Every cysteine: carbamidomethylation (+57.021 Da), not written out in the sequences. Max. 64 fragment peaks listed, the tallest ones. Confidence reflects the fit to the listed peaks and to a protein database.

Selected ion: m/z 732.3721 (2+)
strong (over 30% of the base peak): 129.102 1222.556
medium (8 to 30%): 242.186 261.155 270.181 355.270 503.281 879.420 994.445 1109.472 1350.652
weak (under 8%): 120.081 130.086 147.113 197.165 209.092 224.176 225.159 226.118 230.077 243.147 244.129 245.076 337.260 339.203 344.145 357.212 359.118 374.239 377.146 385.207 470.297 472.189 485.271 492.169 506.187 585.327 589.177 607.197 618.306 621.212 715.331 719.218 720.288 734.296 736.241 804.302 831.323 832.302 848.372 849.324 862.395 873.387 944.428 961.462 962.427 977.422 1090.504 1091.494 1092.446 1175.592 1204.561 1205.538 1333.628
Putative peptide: LKIDDFNDELNK
Probability correct: 0.99
Modified residues: none | Formula: C64H102N16O23 | Precursor error: -0.5 ppm | Cleavages seen: 10 of 11 | Precursor neutral mass: 1462.730 Da | Stretches of unproven order: F6-N7
What each peak is: immonium F (120.081), y1-H2O (129.102), y1-NH3 (130.086), y1 (147.113), b2-H2O (224.176), b2-NH3 (225.159), internal-ND (230.077), b2 (242.186), y2-H2O (243.147), y2-NH3 (244.129), internal-DE (245.076), y2 (261.155), b3-H2O (337.260), internal-IDD (344.145), b3 (355.270), y3-NH3 (357.212), internal-NDE (359.118), y3 (374.239), internal-DFN (377.146), b4 (470.297), y4-H2O (485.271), internal-DDFN (492.169), y4 (503.281), internal-FNDE (506.187), b5 (585.327), y5 (618.306), y6-NH3 (715.331), y7-NH3 (862.395), y7 (879.420), b8-NH3 (944.428), b8 (961.462), y8-NH3 (977.422), y8 (994.445), b9 (1090.504), y9-NH3 (1092.446), y9 (1109.472), y10-NH3 (1205.538), y10 (1222.556), y11-NH3 (1333.628), y11 (1350.652)

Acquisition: Proteins were digested with trypsin. Spectra from Orbitrap Fusion Lumos.